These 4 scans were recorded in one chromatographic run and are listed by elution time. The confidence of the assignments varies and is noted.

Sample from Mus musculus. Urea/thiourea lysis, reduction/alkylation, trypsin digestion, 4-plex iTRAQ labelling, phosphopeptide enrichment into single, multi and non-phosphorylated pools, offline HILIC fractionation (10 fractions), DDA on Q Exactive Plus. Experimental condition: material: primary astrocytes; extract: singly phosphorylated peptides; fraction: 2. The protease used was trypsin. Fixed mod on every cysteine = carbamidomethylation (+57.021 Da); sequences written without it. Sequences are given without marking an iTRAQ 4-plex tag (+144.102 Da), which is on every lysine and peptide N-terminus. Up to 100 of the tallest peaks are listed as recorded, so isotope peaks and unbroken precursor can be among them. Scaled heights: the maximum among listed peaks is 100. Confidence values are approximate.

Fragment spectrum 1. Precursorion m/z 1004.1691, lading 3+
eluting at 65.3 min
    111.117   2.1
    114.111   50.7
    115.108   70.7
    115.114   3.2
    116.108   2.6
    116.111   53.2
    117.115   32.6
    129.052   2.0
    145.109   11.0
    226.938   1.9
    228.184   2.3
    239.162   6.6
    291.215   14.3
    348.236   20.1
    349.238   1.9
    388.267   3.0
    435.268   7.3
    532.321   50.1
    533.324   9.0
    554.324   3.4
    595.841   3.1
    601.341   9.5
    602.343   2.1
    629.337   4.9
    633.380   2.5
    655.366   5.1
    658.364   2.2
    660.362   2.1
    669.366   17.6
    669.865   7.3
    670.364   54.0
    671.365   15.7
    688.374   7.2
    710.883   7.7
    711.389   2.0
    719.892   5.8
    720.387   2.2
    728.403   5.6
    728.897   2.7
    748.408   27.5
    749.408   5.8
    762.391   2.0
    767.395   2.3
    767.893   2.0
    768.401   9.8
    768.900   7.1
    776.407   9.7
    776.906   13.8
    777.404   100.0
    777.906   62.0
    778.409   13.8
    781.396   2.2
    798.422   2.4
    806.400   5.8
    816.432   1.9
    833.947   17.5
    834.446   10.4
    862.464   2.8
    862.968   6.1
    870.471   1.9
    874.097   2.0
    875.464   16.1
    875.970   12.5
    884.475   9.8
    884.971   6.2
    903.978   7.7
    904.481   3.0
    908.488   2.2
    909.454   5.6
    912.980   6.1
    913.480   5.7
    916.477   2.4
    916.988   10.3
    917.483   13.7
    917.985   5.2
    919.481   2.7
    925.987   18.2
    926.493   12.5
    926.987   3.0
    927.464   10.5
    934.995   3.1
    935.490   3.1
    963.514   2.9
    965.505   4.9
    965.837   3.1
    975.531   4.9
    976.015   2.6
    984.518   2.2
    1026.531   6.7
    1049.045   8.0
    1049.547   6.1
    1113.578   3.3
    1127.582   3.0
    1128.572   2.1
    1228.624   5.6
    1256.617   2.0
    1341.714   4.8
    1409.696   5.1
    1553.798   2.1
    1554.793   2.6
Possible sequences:
1. SKEDSKTETDITTVEQSS(ph)PSGK - probable
What each peak is: y1 = 291.215, y2 = 348.236, y3 = 435.268, y4 = 532.321, b3 = 633.380, b4 = 748.408, b6²⁺ = 554.324, b8²⁺ = 669.366, b9²⁺ = 719.892, b10 = 1553.798, b10²⁺ = 777.404, b11²⁺ = 833.947, b12²⁺ = 884.475, b13²⁺ = 934.995, b15²⁺ = 1049.045, y5-H3PO4 = 601.341, y6-H3PO4 = 688.374, y7-H3PO4 = 816.432, b7-H2O²⁺ = 595.841, b8-H2O²⁺ = 660.362, b9-H2O²⁺ = 710.883, b10-H2O²⁺ = 768.401, b12-H2O²⁺ = 875.464, b13-H2O²⁺ = 925.987, b14-H2O²⁺ = 975.531, b14-NH3²⁺ = 976.015, tag ion = 145.109, tag reporter = 114.111, tag reporter = 115.108, tag reporter = 115.114, tag reporter = 116.108, tag reporter = 116.111, tag reporter = 117.115, y2 iso1 = 349.238, y4 iso1 = 533.324, y5-H3PO4 iso1 = 602.343, b8²⁺ iso1 = 669.865, b9-H2O²⁺ iso1 = 711.389, b4 iso1 = 749.408, b10-H2O²⁺ iso1 = 768.900, b10²⁺ iso1 = 777.906, b10²⁺ iso2 = 778.409, b11²⁺ iso1 = 834.446, b12-H2O²⁺ iso1 = 875.970, b12²⁺ iso1 = 884.971, b13-H2O²⁺ iso1 = 926.493, b13-H2O²⁺ iso2 = 926.987, b13²⁺ iso1 = 935.490, b15²⁺ iso1 = 1049.547, b10 iso1 = 1554.793

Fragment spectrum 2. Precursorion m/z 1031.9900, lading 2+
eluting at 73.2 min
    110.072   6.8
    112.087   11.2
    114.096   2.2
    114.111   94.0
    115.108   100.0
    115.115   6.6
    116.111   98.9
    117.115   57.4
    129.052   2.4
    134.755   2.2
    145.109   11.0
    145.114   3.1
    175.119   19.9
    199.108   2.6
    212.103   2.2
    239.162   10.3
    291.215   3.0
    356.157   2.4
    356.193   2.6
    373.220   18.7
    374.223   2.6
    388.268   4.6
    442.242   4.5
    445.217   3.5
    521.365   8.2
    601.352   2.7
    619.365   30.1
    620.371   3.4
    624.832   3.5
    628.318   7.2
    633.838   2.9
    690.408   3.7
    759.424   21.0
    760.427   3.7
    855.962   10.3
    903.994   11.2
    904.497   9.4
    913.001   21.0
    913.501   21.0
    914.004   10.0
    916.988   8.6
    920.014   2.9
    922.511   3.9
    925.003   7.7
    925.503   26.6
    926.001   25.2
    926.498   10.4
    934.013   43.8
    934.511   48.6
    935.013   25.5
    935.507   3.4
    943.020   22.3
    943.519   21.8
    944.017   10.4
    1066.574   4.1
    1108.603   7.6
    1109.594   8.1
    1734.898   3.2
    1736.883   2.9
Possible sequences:
1. SKDAS(ph)PINRWS(ph)PTR - secure
What each peak is: y1 = 175.119, y3 = 373.220, b3 = 619.365, b4 = 690.408, y3-NH3 = 356.193, y4-H3PO4 = 442.242, y5-H3PO4 = 628.318, y9-H3PO4 = 1108.603, b3-H2O = 601.352, b5-H3PO4 = 759.424, imm. R-NH3 = 112.087, tag ion = 145.109, tag reporter = 114.111, tag reporter = 115.108, tag reporter = 115.115, tag reporter = 116.111, tag reporter = 117.115, y3 iso1 = 374.223, b3 iso1 = 620.371, b5-H3PO4 iso1 = 760.427

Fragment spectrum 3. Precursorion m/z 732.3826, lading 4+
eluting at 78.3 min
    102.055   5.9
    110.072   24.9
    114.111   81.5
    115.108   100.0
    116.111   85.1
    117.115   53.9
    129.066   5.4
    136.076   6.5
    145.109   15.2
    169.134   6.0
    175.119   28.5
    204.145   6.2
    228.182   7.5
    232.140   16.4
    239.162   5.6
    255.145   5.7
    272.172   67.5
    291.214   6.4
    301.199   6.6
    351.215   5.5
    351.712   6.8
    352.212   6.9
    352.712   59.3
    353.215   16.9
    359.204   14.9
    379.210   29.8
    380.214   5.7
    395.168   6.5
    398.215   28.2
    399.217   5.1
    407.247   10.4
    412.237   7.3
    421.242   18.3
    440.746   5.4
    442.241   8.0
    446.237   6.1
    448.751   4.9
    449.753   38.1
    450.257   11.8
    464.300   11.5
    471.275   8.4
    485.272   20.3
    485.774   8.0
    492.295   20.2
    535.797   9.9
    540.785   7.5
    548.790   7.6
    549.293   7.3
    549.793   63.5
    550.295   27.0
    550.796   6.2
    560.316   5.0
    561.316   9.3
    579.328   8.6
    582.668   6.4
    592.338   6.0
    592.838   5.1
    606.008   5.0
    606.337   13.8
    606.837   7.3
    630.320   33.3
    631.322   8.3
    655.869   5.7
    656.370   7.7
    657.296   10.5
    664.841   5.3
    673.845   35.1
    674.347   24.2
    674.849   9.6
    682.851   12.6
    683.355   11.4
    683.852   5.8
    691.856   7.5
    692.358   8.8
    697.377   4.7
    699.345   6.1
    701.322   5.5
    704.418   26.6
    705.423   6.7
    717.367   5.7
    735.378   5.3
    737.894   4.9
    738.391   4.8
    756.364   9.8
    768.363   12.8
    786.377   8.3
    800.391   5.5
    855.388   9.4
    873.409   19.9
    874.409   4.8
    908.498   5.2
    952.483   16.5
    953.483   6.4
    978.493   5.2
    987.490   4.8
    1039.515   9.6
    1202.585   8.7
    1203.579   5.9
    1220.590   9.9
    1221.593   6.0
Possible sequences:
1. AKTDHGAEIVYKSPVVSGDT(ph)SPR - favoured
2. AKTDHGAEIVYKSPVVSGDTS(ph)PR - outside chance
The fragments leave the site open.
What each peak is for the leading candidate: y1 = 175.119, y2 = 272.172, y3 = 359.204, b4 = 704.418, b4²⁺ = 352.712, b5²⁺ = 421.242, b6²⁺ = 449.753, b7²⁺ = 485.272, b8²⁺ = 549.793, b9²⁺ = 606.337, b10²⁺ = 655.869, b12³⁺ = 582.668, y2-NH3 = 255.145, y4-H3PO4 = 442.241, y7-H3PO4 = 701.322, y8-H3PO4 = 800.391, b5-H2O²⁺ = 412.237, b6-H2O²⁺ = 440.746, b8-H2O²⁺ = 540.785, b13-NH3²⁺ = 908.498, GA internal = 129.066, HGAE internal = 395.168, imm. E = 102.055, imm. H = 110.072, imm. Y = 136.076, tag ion = 145.109, tag reporter = 114.111, tag reporter = 115.108, tag reporter = 116.111, tag reporter = 117.115, b4²⁺ iso1 = 353.215, b6²⁺ iso1 = 450.257, b7²⁺ iso1 = 485.774, b8²⁺ iso1 = 550.295, b8²⁺ iso2 = 550.796, b9²⁺ iso1 = 606.837, b10²⁺ iso1 = 656.370, b4 iso1 = 705.423

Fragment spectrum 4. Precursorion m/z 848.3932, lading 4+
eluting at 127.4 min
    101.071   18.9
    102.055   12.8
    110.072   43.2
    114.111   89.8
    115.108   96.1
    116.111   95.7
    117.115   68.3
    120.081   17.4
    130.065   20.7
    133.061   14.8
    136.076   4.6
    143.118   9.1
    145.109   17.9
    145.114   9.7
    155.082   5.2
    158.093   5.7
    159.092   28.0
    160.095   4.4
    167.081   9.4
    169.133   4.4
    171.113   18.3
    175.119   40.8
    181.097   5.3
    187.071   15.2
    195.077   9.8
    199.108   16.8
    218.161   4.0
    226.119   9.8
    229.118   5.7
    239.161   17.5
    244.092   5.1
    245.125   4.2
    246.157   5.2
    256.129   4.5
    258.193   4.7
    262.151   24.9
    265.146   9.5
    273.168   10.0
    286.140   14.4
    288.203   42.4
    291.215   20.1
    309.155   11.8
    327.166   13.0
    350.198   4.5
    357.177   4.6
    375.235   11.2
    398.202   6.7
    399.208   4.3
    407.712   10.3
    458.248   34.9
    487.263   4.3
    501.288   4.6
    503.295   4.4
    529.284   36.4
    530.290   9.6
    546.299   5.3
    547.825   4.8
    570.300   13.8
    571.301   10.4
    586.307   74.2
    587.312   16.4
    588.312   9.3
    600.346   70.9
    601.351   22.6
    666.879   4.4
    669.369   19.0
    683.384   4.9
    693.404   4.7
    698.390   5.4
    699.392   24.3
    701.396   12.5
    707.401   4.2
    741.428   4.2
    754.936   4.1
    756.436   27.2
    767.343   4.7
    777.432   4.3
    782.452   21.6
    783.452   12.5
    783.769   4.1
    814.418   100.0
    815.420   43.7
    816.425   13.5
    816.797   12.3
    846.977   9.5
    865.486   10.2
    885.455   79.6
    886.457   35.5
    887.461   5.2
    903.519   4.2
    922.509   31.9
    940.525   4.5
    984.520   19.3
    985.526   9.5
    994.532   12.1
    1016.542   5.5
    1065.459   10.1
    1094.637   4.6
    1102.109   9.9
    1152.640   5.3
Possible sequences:
1. QGQAGLDAVPTQAATHDNEWEM(ox)LS(ph)PQLSR - secure
What each peak is: y1 = 175.119, y2 = 262.151, y3 = 375.235, y4 = 503.295, y5 = 600.346, y6 = 767.343, b1 = 273.168, b3 = 458.248, b4 = 529.284, b5 = 586.307, b6 = 699.392, b7 = 814.418, b8 = 885.455, b9 = 984.520, y1-NH3 = 158.093, y2-NH3 = 245.125, y6-H3PO4 = 669.369, y7-H3PO4 = 782.452, a4 = 501.288, GL-CO internal = 143.118, GL internal = 171.113, PT-H2O internal = 181.097, DA internal = 187.071, PT internal = 199.108, PQ internal = 226.119, LD internal = 229.118, NE internal = 244.092, GLD internal = 286.140, PTQ-H2O internal = 309.155, PTQ internal = 327.166, AGLD internal = 357.177, PTQA internal = 398.202, imm. Q = 101.071, imm. E = 102.055, imm. H = 110.072, imm. W = 159.092, tag ion = 145.109, tag reporter = 114.111, tag reporter = 115.108, tag reporter = 116.111, tag reporter = 117.115, imm. W iso1 = 160.095, b4 iso1 = 530.290, b5 iso1 = 587.312, b5 iso2 = 588.312, y5 iso1 = 601.351, y7-H3PO4 iso1 = 783.452, b7 iso1 = 815.420, b7 iso2 = 816.425, b8 iso1 = 886.457, b8 iso2 = 887.461, b9 iso1 = 985.526